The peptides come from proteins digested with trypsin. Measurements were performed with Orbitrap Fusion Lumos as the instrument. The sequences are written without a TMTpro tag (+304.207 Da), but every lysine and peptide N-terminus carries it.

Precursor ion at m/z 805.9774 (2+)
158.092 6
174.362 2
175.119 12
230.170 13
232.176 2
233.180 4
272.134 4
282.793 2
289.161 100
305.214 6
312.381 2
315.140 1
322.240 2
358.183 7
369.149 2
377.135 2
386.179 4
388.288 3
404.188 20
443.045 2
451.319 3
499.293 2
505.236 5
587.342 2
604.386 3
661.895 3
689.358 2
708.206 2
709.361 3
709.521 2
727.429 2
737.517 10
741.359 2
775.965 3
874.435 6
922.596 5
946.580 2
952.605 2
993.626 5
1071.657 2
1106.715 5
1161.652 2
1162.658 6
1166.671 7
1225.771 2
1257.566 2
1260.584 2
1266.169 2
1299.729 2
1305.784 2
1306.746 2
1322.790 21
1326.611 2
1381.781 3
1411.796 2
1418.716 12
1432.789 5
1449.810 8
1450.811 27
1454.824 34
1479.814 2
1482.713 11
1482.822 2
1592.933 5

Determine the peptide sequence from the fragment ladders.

Charge 2+ and m/z 805.9774 put the neutral mass of the precursor at 1609.940 Da.

y ions: C-terminus first, starting mass water plus a proton (19.018):
y1 175.119: +156.101 = R
y(n) 289.161: +114.042 = tentatively N, or G + G
y(n) 404.188: +115.027 = tentatively D
y(n) 505.236: +101.048 = T
y(n) 689.358: +184.122 = a mass that would fit A + L/I
y(n) 874.435: +185.077 = a mass that would fit A + N, or G + Q
From: last y ion; to: whole peptide (MH+); difference: 736.51 = K(+304.21) with the terminal +304.21

b ladder, read from the N-terminal end, beginning with a proton (1.007):
b1 737.517: +736.510 = K(+304.21) with the terminal +304.21
b3 922.596: +185.079 = a mass that would fit A + N, or G + Q
b4 993.626: +71.030 = A
b5 1106.715: +113.089 = L/I
b7 1322.790: +216.075 = a mass that would fit C + L/I, or D + T, or E + S
Remaining mass between the last b ion and MH+ - H2O: 270.15 = a mass that would fit N + R

These steps get as far as K<185.079>ALT<115.027><114.042>R, leaving the gaps open. Any L could be I.

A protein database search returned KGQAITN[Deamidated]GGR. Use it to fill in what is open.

Gap 185.079 -> GQ (185.080)
Gap 115.027 -> N[Deamidated] (115.027)
Gap 114.042 -> GG (114.043)
Calculated mass 1609.940 Da; observed 1609.940 Da.

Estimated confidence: confident, 99%
Marked peaks: 289.161 y3 | 1322.790 b7 | 404.188 y4 | 175.119 y1 | 737.517 b1 | 874.435 y9 | 305.214 whole tag | 158.092 y1-NH3 | 922.596 b3 | 505.236 y5 | 993.626 b4 | 1106.715 b5 | 272.134 y3-NH3 | 386.179 y4-H2O | 661.895 b7 2+ | 604.386 b6 2+ | 709.521 a1 | 689.358 y7